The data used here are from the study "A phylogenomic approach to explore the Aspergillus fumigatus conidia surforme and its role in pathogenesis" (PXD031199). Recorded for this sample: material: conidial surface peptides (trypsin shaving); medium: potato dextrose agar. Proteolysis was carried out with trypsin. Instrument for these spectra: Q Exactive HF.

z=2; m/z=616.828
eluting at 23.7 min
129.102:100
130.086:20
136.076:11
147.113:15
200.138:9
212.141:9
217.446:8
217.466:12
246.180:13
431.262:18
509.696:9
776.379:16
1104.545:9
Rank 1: KTNLDTEGQVK
Certainty: firm
Alternative assignments: nothing close
PTMs: none | Monoisotopic mass: 1231.6408 Da | Share of listed intensity explained: 80% | Observed mass: 1231.641 Da
Fragment matches:
m/z 129.102: y1-H2O
m/z 130.086: y1-NH3
m/z 147.113: y1
m/z 212.141: b2-H2O
m/z 246.180: y2
m/z 431.262: y4
m/z 776.379: y7
m/z 1104.545: y10